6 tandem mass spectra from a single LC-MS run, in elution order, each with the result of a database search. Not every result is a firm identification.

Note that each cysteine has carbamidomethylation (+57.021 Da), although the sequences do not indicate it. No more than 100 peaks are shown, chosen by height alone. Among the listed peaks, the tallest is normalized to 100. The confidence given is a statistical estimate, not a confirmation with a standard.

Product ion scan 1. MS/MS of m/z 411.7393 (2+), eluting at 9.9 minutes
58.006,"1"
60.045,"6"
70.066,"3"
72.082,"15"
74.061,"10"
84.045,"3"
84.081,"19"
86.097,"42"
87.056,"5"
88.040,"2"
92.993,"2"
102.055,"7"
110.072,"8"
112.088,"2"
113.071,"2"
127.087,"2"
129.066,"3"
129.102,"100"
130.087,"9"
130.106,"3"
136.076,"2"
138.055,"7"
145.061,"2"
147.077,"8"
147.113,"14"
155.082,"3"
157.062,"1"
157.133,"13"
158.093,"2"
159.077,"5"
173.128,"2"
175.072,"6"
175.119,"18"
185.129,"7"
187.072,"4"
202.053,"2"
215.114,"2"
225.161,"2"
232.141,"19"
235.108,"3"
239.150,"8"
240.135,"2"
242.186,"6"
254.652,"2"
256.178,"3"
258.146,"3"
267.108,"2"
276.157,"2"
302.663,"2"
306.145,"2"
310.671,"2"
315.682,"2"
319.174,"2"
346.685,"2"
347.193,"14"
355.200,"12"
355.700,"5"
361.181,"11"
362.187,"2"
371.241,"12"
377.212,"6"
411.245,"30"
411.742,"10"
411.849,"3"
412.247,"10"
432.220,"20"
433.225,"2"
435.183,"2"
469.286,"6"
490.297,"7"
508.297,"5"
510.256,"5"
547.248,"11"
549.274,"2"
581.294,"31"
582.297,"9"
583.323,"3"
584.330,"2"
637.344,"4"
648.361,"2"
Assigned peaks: y1 +K = 147.113; y2 +E = 276.157; y4 +FS = 510.256; y5 +A = 581.294; b2 +KL = 242.186; y1-H2O = 129.102; y1-NH3 = 130.087; y2-H2O = 258.146; b2-NH3 = 225.161; prec 2+ = 411.742; int(AFS) = 306.145; Imm-S = 60.045; Imm-E-H2O = 84.045; Imm-K-NH3 = 84.081; Imm-L/I = 86.097; Imm-E = 102.055; y1-H2O isotope = 130.106; y5 isotope = 582.297
Top candidate: KLAFSEK [0.55]
Likely also present: VRVNNTDAEGR, 3+, precursor 410.88. Ions: y1 = 175.119; y2 = 232.141; b2 = 256.178; y3 = 361.181; y4 = 432.220; b4 = 469.286; y5 = 547.248

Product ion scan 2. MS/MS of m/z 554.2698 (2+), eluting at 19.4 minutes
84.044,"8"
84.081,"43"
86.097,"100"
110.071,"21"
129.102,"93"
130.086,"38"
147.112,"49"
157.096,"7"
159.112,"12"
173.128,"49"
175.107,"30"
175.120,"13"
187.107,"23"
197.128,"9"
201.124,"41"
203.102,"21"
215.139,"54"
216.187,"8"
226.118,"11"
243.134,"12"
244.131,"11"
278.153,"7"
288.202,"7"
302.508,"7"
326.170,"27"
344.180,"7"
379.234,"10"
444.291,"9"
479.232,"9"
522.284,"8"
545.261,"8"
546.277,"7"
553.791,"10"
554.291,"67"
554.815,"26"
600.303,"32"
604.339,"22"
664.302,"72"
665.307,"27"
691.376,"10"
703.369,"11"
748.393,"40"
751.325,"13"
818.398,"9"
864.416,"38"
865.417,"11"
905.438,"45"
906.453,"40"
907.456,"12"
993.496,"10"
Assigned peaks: y1 +K = 147.112; y6 = 751.325; y7 +L = 864.416; b2 +DK = 244.131; y1-H2O = 129.102; y1-NH3 = 130.086; b2-H2O = 226.118; prec-H2O 2+ = 545.261; Imm-E-H2O = 84.044; Imm-K-NH3 = 84.081; Imm-L/I = 86.097; y7 isotope = 865.417
Top candidate: DKLLDECSK [0.20]; alternatively KDSESDLWK [0.15]

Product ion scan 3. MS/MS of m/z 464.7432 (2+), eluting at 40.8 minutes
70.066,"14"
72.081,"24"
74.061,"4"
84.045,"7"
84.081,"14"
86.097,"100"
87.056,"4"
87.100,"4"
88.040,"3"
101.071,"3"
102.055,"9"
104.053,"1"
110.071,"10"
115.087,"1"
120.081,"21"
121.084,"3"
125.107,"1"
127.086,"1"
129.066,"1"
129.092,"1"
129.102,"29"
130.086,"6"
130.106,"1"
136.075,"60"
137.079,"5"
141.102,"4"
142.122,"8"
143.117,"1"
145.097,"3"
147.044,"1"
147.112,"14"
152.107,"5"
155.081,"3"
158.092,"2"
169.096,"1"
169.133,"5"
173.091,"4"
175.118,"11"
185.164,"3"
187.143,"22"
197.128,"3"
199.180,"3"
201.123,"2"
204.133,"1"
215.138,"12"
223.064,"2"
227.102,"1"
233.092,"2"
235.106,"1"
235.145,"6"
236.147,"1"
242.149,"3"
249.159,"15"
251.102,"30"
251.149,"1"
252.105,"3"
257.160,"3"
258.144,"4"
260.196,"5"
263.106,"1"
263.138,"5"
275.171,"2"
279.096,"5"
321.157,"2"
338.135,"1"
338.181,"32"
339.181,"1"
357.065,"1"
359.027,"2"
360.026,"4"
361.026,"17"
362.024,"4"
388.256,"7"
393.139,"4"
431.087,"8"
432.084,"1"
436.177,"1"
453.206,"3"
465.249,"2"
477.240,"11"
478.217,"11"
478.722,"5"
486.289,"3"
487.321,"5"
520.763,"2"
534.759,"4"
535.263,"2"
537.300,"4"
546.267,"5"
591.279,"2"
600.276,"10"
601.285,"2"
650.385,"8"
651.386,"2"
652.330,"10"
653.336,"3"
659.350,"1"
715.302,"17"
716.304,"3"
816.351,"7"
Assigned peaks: y1 +K = 147.112; y2 +Q = 275.171; y3 +I = 388.256; y4 +V = 487.321; y5 +Y = 650.385; b2 +DY = 279.096; y1-H2O = 129.102; y1-NH3 = 130.086; y2-H2O = 257.160; y2-NH3 = 258.144; a1 = 88.040; a2 = 251.102; Imm-V = 72.081; Imm-Q-NH3 = 84.045; Imm-K-NH3 = 84.081; Imm-L/I = 86.097; Imm-Q = 101.071; Imm-Y = 136.075; Imm-L/I isotope = 87.100; y1-H2O isotope = 130.106; Imm-Y isotope = 137.079; a2 isotope = 252.105; y5 isotope = 651.386
Top candidate: DYYVIQK [0.85]
Likely also present: LTDFDYR, 2+, precursor 465.22. Ions: y1 = 175.118; b2 = 215.138; y2 = 338.181; y3 = 453.206; y4 = 600.276; y5 = 715.302; y6 = 816.351

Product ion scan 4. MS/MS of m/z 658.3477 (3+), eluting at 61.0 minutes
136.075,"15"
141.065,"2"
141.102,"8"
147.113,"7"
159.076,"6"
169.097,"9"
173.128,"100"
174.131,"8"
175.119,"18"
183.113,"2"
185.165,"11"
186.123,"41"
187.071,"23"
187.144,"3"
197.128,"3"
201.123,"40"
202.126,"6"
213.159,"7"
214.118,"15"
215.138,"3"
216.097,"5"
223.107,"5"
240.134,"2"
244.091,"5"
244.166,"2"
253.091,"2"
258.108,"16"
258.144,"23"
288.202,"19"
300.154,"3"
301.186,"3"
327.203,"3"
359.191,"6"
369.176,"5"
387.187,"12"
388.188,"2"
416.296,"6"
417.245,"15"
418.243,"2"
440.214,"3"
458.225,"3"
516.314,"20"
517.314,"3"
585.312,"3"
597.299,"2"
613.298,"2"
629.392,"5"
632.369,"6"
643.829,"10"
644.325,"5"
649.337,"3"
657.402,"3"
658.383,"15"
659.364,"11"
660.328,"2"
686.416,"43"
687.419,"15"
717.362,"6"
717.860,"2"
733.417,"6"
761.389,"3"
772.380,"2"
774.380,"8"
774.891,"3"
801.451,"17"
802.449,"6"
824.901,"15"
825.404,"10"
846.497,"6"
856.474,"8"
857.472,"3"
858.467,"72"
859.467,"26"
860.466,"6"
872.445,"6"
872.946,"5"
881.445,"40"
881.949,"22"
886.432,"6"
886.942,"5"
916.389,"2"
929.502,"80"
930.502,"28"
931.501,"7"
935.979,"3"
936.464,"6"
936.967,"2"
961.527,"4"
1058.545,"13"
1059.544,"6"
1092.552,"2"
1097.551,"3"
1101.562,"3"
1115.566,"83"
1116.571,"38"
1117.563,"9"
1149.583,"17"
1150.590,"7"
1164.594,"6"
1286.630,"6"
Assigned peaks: no assignments
Top candidate: unknown
Seems to contain ions of: SLGEAGDGLVELR, 2+, precursor 658.35. Ions: y1 = 175.119; b2 = 201.123; b3 = 258.144; y2 = 288.202; b4 = 387.187; y3 = 417.245; b5 = 458.225; y4 = 516.314; y6 = 686.416; y7 = 801.451; y8 = 858.467; y9 = 929.502; y10 = 1058.545; y11 = 1115.566

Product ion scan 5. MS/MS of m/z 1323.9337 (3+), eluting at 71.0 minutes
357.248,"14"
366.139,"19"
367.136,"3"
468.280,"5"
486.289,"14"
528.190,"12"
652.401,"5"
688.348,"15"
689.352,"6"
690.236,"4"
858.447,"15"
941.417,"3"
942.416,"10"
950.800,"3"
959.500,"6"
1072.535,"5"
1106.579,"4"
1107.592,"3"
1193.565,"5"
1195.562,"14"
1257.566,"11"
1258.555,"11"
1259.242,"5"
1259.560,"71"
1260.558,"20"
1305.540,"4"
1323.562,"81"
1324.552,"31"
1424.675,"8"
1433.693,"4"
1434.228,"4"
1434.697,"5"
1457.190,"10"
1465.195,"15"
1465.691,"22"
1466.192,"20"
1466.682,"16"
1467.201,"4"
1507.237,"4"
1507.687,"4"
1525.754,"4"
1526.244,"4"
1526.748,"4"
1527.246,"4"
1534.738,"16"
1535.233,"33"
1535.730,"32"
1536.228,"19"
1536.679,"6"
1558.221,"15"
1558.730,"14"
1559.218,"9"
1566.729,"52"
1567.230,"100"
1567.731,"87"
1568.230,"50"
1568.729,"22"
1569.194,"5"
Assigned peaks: no assignments
Top candidate: no confident match

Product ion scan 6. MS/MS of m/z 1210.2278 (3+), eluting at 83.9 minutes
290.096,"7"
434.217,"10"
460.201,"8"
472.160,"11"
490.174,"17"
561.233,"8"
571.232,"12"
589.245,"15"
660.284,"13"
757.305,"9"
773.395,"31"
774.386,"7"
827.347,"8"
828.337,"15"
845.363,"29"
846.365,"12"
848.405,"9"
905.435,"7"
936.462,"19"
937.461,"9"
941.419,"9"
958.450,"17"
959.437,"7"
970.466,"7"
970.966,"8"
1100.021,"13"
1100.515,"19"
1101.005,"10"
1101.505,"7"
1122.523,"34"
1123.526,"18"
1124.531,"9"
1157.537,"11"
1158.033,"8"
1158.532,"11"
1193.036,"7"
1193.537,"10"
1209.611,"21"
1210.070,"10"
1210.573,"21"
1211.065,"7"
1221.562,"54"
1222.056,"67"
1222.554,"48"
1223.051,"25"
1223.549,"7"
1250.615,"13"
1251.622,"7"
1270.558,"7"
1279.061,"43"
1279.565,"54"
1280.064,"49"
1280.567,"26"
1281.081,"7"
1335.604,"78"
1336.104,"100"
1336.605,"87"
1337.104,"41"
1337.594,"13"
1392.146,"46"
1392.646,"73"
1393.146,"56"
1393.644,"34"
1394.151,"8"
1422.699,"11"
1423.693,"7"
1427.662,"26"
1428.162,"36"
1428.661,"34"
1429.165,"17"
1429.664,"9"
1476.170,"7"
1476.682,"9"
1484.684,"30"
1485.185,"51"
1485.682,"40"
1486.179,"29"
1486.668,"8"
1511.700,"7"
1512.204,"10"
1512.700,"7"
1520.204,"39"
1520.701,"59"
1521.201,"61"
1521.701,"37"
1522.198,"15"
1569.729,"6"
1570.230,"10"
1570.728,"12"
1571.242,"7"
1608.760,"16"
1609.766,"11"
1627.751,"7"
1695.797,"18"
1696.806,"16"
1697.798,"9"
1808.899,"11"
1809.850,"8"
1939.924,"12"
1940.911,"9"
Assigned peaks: no assignments
Top candidate: unassigned

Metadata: Sample organism: Nasonia vitripennis. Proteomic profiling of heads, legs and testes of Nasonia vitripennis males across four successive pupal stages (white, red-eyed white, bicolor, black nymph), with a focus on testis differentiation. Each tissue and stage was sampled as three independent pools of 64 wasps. The digesting enzyme was trypsin. The experiment used Q Exactive HF as its mass spectrometer.